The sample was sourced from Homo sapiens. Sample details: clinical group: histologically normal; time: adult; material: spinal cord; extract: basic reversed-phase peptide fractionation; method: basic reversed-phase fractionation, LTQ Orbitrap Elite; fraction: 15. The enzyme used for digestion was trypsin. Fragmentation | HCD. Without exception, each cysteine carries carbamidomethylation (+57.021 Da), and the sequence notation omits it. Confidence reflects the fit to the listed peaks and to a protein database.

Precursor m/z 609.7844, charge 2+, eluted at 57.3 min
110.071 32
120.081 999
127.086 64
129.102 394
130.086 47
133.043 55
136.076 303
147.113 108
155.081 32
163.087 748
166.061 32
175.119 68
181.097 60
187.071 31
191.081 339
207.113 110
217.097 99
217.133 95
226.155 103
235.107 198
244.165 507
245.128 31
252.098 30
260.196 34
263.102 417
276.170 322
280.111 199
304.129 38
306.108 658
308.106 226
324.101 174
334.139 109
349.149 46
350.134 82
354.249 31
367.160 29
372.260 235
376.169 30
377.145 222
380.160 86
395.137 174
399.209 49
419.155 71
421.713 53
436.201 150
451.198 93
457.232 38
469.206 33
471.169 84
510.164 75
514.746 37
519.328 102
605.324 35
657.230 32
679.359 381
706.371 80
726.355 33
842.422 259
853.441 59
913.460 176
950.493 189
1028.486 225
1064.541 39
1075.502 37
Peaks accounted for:
y1: 147.113
y2: 244.165
y3: 372.260
y4: 519.328
y5: 679.359
y6: 842.422
y6^2: 421.713
y7: 913.460
y7^2: 457.232
y8: 1028.486
y8^2: 514.746
b1: 191.081
b2: 306.108
b3: 377.145
y1-H2O: 129.102
y1-NH3: 130.086
y2-H2O: 226.155
y3-H2O: 354.249
a1: 163.087
a3: 349.149
internal DA: 187.071
internal AY-CO: 207.113
internal AY: 235.107
internal FK: 276.170
internal CF-CO: 280.111
internal CF: 308.106
internal YC: 324.101
internal DAY: 350.134
internal AYC: 395.137
internal CFK: 436.201
internal YCF: 471.169
internal DAYC: 510.164
immonium F: 120.081
immonium C(cam): 133.043
immonium Y: 136.076
Possible identities: {"[+43.0058]-FDAYCFKPK": "confident, 99%"}
Mass error: +0.3 ppm | Matched intensity: 80% | Protein: Versican core protein (VCAN, P13611) | Measured neutral mass: 1217.554 Da | Order not shown by the fragments: none